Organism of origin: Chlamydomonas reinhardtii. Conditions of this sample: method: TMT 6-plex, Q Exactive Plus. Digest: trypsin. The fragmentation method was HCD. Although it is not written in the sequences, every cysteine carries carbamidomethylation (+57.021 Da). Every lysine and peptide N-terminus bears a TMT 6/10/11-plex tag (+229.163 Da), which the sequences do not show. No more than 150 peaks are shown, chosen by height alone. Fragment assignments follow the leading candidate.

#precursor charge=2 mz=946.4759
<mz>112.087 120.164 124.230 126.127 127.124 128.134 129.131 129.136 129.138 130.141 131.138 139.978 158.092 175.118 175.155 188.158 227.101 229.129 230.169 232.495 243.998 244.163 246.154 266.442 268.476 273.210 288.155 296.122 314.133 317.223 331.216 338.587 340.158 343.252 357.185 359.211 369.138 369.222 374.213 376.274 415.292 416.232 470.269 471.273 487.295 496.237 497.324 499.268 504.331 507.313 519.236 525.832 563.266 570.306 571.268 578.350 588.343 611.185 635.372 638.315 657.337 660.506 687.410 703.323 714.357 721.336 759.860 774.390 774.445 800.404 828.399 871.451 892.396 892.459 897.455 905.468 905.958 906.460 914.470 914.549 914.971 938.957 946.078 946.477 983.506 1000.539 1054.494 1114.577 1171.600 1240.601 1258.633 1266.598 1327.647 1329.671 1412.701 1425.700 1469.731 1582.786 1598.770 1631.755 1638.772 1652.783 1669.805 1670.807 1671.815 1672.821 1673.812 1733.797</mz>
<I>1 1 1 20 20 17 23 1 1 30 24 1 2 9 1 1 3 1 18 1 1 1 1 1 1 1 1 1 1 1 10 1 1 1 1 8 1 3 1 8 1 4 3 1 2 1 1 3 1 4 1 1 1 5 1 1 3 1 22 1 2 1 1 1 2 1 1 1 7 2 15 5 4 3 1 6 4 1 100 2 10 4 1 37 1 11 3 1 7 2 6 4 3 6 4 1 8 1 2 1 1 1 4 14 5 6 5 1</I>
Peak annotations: 175.118 y1, 246.154 y2, 374.213 y3, 487.295 y4, 588.343 y5, 687.410 y6, 774.445 y7, 1000.539 y9, 1114.577 y10, 1171.600 y11, 1258.633 y12, 1329.671 y13, 359.211 b1, 416.232 b2, 563.266 b3, 721.336 b5, 892.396 b7, 158.092 y1-NH3, 229.129 y2-NH3, 357.185 y3-NH3, 470.269 y4-NH3, 983.506 y9-NH3, 1412.701 y14-CH4SO, 1469.731 y15-CH4SO, 499.268 b3-CH4SO, 570.306 b4-CH4SO, 657.337 b5-CH4SO, 703.323 b5-H2O, 714.357 b6-CH4SO, 828.399 b7-CH4SO, 1054.494 b9-CH4SO, 1240.601 b11-CH4SO, 1582.786 b14-CH4SO, 331.216 a1, 914.470 prec-CH4SO++, 288.155 int SVT, 296.122 int PES-H2O, 314.133 int PES, 112.087 Imm-R-NH3, 230.169 whole tag, 126.127 tag reporter, 127.124 tag reporter, 128.134 tag reporter, 129.131 tag reporter, 129.136 tag reporter, 129.138 tag reporter, 130.141 tag reporter, 131.138 tag reporter, 471.273 y4-NH3 13C, 914.971 prec-CH4SO++ 13C
Assignment: EGM[+15.9949]ASGNPESVTLQAR
Assignment confidence: near certain, 99%
Also possible: none in contention
PTMs: oxidation on M3
Calculated mass: 1890.9308 Da
Share of listed intensity explained: 70%
Bonds covered: 14 of 15
Stretches of unproven order: P8-E9